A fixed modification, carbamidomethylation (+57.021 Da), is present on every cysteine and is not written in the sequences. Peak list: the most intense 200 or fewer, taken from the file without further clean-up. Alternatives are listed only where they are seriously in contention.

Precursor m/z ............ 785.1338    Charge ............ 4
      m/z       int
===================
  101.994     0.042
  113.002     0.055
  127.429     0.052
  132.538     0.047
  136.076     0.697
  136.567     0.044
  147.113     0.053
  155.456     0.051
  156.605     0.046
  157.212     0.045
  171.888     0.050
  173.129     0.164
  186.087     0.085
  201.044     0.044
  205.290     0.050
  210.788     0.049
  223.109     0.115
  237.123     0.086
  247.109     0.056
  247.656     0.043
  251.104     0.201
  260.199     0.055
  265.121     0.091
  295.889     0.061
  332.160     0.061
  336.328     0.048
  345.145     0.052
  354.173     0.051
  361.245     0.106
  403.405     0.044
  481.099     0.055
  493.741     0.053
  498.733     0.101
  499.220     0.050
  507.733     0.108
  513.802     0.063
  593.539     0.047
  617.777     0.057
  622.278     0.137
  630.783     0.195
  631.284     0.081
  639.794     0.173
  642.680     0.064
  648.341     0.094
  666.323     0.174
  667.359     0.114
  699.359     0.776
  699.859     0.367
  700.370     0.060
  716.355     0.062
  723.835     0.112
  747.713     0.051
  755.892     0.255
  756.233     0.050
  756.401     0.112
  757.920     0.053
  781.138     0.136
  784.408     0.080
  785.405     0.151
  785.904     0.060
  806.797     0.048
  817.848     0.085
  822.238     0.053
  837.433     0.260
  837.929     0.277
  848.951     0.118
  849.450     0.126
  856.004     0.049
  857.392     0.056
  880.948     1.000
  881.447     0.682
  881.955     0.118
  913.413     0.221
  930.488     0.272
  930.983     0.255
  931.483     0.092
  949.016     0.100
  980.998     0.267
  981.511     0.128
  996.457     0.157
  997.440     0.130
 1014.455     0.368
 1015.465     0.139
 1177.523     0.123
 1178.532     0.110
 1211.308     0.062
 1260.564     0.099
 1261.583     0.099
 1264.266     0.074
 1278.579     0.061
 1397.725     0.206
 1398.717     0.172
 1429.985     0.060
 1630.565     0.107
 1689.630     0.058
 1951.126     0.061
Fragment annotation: 147.113 (y1 +K), 260.199 (y2 +I), 361.245 (y3 +T), 1397.725 (y12), 699.359 (y12^2+), 755.892 (y13^2+ +L), 837.433 (y14^2+ +Y), 880.948 (y15^2+ +S), 930.488 (y16^2+ +V), 980.998 (y17^2+ +T), 186.087 (b2 +AN), 913.413 (b9), 1014.455 (b10 +T), 507.733 (b10^2+), 1177.523 (b11 +Y), 1278.579 (b12 +T), 639.794 (b12^2+), 667.359 (y12-CH4SO^2+), 848.951 (y15-CH4SO^2+), 996.457 (b10-H2O), 997.440 (b10-NH3), 498.733 (b10-H2O^2+), 499.220 (b10-NH3^2+), 1260.564 (b12-H2O), 630.783 (b12-H2O^2+), 723.835 (b14-H2O^2+), 223.109 (int(SY-CO)), 237.123 (int(TY-CO)), 247.109 (int(TY-H2O)), 251.104 (int(SY)), 265.121 (int(TY)), 136.076 (Imm-Y), 631.284 (b12-H2O^2+ isotope), 699.859 (y12^2+ isotope), 837.929 (y14^2+ isotope), 849.450 (y15-CH4SO^2+ isotope), 881.447 (y15^2+ isotope), 881.955 (y15^2+ 2nd isotope), 930.983 (y16^2+ isotope), 931.483 (y16^2+ 2nd isotope), 1015.465 (b10 isotope), 1178.532 (b11 isotope), 1398.717 (y12 isotope)
Sequences that fit: {"ANIRDNGDGTYTVSYLPDM(+15.99)SGRYTITIK": 0.90}
Mods: oxidation on M19 | Formula: C135H213N37O47S | Error: -2.4 ppm | Bonds covered: 12 of 27 | From protein: Filamin-C (FLNC, Q14315) | Protein positions: 1588-1615 | Protein's organism: Homo sapiens

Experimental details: Species: Homo sapiens. The enzyme used for digestion was trypsin. Fragmentation by HCD.